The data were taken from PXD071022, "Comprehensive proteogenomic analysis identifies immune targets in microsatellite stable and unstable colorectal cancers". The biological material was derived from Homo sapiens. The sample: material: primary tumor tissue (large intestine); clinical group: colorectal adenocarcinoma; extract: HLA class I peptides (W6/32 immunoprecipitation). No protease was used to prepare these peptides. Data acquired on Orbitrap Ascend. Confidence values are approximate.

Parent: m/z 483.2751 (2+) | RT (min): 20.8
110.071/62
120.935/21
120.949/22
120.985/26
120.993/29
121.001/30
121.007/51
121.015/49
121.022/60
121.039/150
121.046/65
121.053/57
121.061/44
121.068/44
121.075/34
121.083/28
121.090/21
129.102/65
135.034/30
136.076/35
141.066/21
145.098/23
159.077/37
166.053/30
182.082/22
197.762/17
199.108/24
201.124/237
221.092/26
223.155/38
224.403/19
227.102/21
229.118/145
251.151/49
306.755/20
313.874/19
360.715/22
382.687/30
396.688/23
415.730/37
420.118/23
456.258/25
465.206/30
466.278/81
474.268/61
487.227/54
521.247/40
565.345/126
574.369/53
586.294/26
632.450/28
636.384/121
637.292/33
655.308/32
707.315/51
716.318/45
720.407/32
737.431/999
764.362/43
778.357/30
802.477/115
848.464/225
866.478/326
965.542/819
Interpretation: VETAVKRY [firm, 99%]
PTMs: none
Molecular formula: C43H72N12O13
Monoisotopic mass: 964.5342 Da
Error: +1.5 ppm
Intensity explained: 62%
Neutral mass: 964.536 Da
Peak identities: 136.076: immonium Y, 182.082: y1, 201.124: a2, 229.118: b2, 466.278: y3, 474.268: precursor-H2O(2+), 565.345: y4, 636.384: y5, 720.407: y6-NH3, 737.431: y6, 848.464: y7-H2O, 866.478: y7, 965.542: precursor